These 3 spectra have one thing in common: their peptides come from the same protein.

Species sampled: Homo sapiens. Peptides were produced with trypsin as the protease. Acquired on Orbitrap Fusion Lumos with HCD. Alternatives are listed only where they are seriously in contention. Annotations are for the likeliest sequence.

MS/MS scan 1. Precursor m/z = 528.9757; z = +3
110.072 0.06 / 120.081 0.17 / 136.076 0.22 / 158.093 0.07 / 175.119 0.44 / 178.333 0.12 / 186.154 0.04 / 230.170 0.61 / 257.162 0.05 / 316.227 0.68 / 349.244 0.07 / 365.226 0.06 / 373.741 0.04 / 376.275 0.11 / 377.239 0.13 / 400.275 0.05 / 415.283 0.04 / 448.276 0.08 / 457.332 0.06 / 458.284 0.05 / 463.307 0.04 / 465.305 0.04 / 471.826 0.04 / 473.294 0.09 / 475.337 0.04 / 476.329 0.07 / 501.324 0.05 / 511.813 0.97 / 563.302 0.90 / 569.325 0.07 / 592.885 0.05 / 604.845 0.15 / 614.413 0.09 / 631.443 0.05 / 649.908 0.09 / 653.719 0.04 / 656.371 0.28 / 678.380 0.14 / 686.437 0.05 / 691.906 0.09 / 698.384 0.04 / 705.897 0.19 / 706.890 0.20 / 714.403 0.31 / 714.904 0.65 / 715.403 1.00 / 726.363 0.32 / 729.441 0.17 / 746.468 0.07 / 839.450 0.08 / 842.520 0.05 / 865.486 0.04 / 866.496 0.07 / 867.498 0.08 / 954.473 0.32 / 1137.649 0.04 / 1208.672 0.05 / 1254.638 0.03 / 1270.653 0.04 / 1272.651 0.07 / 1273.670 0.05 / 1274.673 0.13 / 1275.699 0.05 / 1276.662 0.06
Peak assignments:
  511.813 y6(2+)
  563.302 b3
  316.227 y3(2+)
  230.170 whole tag
  175.119 y1
  726.363 b4
  954.473 b6
  656.371 b7(2+)
  136.076 imm. Y
  705.897 b8(2+)
  120.081 imm. F
  729.441 y4-NH3
  604.845 y8(2+)
  377.239 b1
  473.294 internal DK[+229.1629]
  614.413 y3-NH3
  448.276 b2
  839.450 b5
  158.093 y1-NH3
  569.325 y7(2+)
  349.244 a1
  746.468 y4
  457.332 internal K[+229.1629]V
  365.226 y4-NH3(2+)
  1208.672 y8
  631.443 y3
  257.162 y2-NH3
  842.520 y5-NH3
  373.741 y4(2+)
  1137.649 y7
Candidate: [+229.1629]-FAN[+0.9840]YIDK[+229.1629]VR
Reliability: 0.99

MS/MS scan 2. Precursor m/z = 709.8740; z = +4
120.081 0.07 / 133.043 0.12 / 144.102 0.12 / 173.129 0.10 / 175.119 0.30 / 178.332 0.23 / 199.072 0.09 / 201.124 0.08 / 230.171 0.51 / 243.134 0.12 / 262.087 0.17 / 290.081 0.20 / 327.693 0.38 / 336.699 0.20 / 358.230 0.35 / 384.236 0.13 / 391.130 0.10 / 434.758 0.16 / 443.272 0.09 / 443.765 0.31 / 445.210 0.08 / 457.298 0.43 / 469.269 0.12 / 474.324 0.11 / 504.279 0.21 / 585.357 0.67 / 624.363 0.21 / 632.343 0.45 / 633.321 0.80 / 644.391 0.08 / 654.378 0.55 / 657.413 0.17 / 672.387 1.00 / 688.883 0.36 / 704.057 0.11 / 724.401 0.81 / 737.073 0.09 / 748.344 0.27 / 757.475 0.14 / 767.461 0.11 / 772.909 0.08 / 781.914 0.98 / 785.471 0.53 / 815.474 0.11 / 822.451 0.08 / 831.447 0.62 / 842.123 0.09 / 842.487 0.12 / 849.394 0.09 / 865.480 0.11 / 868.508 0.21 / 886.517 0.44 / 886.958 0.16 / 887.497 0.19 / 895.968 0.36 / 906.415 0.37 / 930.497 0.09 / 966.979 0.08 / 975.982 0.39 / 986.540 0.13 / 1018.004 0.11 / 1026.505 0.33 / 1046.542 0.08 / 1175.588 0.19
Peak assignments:
  672.387 b4
  781.914 y12(2+)
  724.401 y11(2+)
  633.321 y5
  585.357 b3
  831.447 y13(2+)
  654.378 b4-H2O
  785.471 b5
  230.171 whole tag
  632.343 y9(2+)
  886.517 b6
  457.298 b2
  975.982 y15(2+)
  906.415 y8
  688.883 y10(2+)
  895.968 y14(2+)
  358.230 b1
  1026.505 y16(2+)
  175.119 y1
  748.344 y6
  868.508 b6-H2O
  504.279 y4
  290.081 internal C[+57.0215]E
  1175.588 b8
  657.413 internal DALK[+229.1629]
  262.087 internal TC[+57.0215]
  886.958 y14-H2O(2+)
  757.475 a5
  243.134 internal LE
  133.043 imm. C(cam)
  767.461 b5-H2O
  1018.004 y16-NH3(2+)
  391.130 internal TC[+57.0215]E
  173.129 internal SL-CO
  849.394 y7
  772.909 y12-H2O(2+)
  644.391 a4
  966.979 y15-H2O(2+)
  201.124 internal SL
  1046.542 b7
  822.451 y13-H2O(2+)
Candidate: [+229.1629]-QVQSLTC[+57.0215]EVDALK[+229.1629]GTN[+0.9840]ESLER
Reliability: 0.99

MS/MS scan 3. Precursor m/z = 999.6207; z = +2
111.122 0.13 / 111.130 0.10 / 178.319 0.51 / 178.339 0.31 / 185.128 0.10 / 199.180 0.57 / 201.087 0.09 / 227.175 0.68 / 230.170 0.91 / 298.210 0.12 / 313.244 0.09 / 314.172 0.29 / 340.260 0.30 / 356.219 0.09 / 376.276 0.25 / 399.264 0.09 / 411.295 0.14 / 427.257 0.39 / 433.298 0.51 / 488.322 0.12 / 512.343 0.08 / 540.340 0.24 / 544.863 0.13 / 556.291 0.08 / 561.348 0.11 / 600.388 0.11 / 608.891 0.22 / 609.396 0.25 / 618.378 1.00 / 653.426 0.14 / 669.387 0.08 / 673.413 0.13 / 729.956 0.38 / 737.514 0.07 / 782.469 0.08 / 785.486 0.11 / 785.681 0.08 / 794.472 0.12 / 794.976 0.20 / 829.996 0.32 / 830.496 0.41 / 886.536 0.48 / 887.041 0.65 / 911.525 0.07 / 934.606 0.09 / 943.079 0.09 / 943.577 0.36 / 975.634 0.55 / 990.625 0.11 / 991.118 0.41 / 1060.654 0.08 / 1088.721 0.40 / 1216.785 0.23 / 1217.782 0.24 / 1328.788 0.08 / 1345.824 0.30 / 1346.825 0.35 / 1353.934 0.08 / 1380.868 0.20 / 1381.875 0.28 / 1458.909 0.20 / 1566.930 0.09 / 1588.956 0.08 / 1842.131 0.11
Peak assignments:
  618.378 y4
  230.170 whole tag
  227.175 b2
  887.041 y12(2+)+i
  199.180 a2
  975.634 y5
  433.298 y2
  886.536 y12(2+)
  830.496 y11(2+)+i
  991.118 precursor-NH3(2+)
  1088.721 y6
  427.257 internal LLAE
  729.956 y9(2+)
  1346.825 y8+i
  829.996 y11(2+)
  1345.824 y8
  340.260 b3
  314.172 internal LAE
  1381.875 b10+i
  609.396 y7(2+)+i
  376.276 y1
  540.340 b5
  1217.782 y7+i
  1216.785 y7
  608.891 y7(2+)
  1380.868 b10
  794.976 y10(2+)+i
  1458.909 y9
  411.295 b4
  653.426 b6
  673.413 y8(2+)
  794.472 y10(2+)
  298.210 internal LLA
  990.625 precursor-H2O(2+)
  185.128 internal LA
  943.079 y13(2+)
  201.087 internal AE
  782.469 b7
  1328.788 y8-NH3
  512.343 a5
Candidate: ILLAELEQLK[+229.1629]GQGK[+229.1629]
Reliability: 0.99

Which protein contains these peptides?
Vimentin (VIM, P08670).

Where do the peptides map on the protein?
FANYIDKVR (114-122), ILLAELEQLKGQGK (130-143), QVQSLTCEVDALKGTNESLER (322-342).

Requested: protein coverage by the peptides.
Of 466 residues, they cover 44 (9%).